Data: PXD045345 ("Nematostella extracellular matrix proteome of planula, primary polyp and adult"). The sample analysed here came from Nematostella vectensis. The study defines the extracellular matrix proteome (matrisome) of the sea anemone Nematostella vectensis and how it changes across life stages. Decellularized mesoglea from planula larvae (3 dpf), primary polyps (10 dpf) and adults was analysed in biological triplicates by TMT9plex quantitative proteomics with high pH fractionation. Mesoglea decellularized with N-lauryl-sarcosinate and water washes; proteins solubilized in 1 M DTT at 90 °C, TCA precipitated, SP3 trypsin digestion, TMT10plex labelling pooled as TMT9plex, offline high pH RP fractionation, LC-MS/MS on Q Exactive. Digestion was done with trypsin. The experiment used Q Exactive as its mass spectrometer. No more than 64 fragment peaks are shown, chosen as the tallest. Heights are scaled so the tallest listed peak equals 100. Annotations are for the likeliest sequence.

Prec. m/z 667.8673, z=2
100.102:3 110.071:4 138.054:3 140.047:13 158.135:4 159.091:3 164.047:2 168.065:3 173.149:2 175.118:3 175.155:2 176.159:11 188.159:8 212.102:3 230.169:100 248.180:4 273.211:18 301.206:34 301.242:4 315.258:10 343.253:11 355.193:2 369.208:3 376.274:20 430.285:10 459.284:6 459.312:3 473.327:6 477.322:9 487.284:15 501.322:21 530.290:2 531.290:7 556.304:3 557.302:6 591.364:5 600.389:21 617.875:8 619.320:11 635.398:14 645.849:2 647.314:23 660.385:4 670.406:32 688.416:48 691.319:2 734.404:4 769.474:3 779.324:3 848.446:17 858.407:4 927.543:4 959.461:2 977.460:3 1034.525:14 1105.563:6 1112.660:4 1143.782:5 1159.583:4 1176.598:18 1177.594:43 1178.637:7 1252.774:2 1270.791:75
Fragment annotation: [(376.27, "y1 +K(tmt)"), (477.32, "y2 +T"), (591.36, "y3 +N"), (688.42, "y4 +P"), (848.45, "y5 +C(cam)"), (1034.53, "y6 +W"), (301.21, "b1 +(tmt)-A"), (487.28, "b2 +W"), (647.31, "b3 +C(cam)"), (858.41, "b5 +PN"), (959.46, "b6 +T"), (459.31, "y2-H2O"), (670.41, "y4-H2O"), (273.21, "a1"), (619.32, "a3"), (159.09, "imm(W)"), (230.17, "tag ion")]
Potential peptides:
  (tmt)-AWC(cam)PNTK(tmt) (99%)
Modifications: a TMT 6/10/11-plex tag on the N-terminus, carbamidomethylation on C3 and a TMT 6/10/11-plex tag on K7
Precursor mass error: -1.3 ppm
Explained intensity: 48%
Cleavages seen: 6 of 6
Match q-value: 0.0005
Order not fixed by the main ion series: none